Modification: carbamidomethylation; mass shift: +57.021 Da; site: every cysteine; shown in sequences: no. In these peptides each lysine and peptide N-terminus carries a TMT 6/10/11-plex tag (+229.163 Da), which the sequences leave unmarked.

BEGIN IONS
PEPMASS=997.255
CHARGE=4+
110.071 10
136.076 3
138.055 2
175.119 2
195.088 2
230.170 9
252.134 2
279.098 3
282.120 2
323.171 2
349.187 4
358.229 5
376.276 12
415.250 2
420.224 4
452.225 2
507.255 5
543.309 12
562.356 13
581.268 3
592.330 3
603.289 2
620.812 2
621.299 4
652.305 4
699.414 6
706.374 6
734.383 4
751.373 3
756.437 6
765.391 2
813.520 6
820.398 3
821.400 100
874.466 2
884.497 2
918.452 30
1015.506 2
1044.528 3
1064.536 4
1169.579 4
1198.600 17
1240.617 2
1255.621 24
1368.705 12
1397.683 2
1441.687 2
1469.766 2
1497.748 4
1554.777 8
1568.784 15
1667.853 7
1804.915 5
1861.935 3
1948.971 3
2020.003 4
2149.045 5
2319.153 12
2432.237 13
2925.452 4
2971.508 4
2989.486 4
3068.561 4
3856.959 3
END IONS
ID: QGQYDPPPGASNILGLEASGHVAELGPGCQGHWK (firm, 99%)
Modified residues: only the fixed ones; Formula: C170[13C]8H271N47[15N]2O53S; Calculated mass: 3984.9947 Da; Intensity explained: 87%; Bonds covered: 29 of 33; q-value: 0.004; Species: Homo sapiens; Measured neutral mass: 3984.991 Da; Residues whose order the peaks leave open: P8-G9, S11-N12, G15-L16, P27-G28
Identified fragments: 821.400: b5 | 918.452: b6 | 1255.621: y9 | 1198.600: y8 | 1568.784: y12 | 562.356: y2 | 2432.237: y21 | 376.276: y1 | 543.309: b3 | 1368.705: y10 | 2319.153: b21 | 110.071: imm(H) | 230.170: cleaved tag | 1554.777: b13 | 1667.853: b14 | 706.374: b4 | 699.414: y3 | 756.437: y4 | 358.229: b1 | 1804.915: y14 | 507.255: int(PPPGAS) | 2149.045: y18 | 2925.452: b28-NH3 | 2971.508: y27 | 3068.561: y28 | 2020.003: y17 | 420.224: int(PPPGA) | 1497.748: y11 | 349.187: int(PPPG) | 1169.579: b9 | 1948.971: y16 | 1861.935: y15 | 1044.528: y6 | 136.076: imm(Y) | 279.098: int(YD) | 1240.617: b10 | 195.088: int(GH) | 323.171: int(PPGA) | 1441.687: b12 | 1015.506: b7 | 884.497: y5 | 252.134: int(PPG) | 282.120: int(SGH) | 415.250: b2

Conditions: The material is from Homo sapiens. Sample conditions: material: esophageal biopsy; multiplexed: Barrett's esophagus, paired adjacent normal and non-Barrett's control biopsies. The proteins underwent trypsin digestion. Instrument = Q Exactive HF-X. Where isotope peaks gave a fragment's charge, it was converted to its singly charged m/z.